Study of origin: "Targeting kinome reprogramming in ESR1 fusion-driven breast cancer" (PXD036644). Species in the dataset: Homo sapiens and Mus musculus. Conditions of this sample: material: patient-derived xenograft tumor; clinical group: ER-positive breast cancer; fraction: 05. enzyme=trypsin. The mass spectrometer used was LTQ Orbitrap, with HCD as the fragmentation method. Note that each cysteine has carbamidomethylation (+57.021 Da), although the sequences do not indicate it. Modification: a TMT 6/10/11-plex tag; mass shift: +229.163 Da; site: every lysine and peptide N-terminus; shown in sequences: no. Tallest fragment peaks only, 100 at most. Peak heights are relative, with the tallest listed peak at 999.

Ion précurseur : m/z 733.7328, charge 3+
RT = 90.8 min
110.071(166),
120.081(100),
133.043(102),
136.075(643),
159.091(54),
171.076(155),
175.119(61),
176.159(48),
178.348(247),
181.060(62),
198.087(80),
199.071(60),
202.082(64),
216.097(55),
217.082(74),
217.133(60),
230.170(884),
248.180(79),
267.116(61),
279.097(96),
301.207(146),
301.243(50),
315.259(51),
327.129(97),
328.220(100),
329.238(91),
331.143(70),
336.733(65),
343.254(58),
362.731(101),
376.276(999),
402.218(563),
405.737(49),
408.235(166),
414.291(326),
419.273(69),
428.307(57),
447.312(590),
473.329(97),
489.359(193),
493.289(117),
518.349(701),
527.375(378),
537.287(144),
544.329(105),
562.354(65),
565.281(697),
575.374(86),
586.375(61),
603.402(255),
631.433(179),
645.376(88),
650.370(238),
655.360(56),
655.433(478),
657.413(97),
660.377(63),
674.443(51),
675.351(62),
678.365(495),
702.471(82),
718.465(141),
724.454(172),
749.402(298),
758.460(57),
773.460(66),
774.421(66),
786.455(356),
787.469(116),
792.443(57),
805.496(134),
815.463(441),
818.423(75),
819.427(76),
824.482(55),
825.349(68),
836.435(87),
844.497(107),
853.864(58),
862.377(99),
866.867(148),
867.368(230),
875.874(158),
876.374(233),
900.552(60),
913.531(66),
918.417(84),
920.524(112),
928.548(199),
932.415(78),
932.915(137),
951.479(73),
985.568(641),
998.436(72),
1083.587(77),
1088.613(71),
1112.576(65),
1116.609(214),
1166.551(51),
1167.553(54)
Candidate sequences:
1) ALIQCLGMYDSSLAAK, 99%
PTMs: only the fixed ones
Formula: C91[13C]8H165N21[15N]2O28S2
Calculated mass: 2198.1845 Da
Mass error: -3.6 ppm
From protein: Peroxisomal acyl-coenzyme A oxidase 3 (ACOX3, O15254)
Protein's organism: Homo sapiens
Stretches of unproven order: none
Assigned peaks: 133.043 [immonium C(cam)]; 136.075 [immonium Y]; 230.170 [tag ion]; 301.207 [b_1]; 331.143 [internal CLG]; 376.276 [y_1]; 414.291 [b_2]; 447.312 [y_2]; 518.349 [y_3]; 527.375 [b_3]; 631.433 [y_4]; 655.433 [b_4]; 718.465 [y_5]; 787.469 [a_5]; 805.496 [y_6]; 815.463 [b_5]; 900.552 [a_6]; 920.524 [y_7]; 928.548 [b_6]; 985.568 [b_7]; 1083.587 [y_8]; 1088.613 [a_8]; 1116.609 [b_8]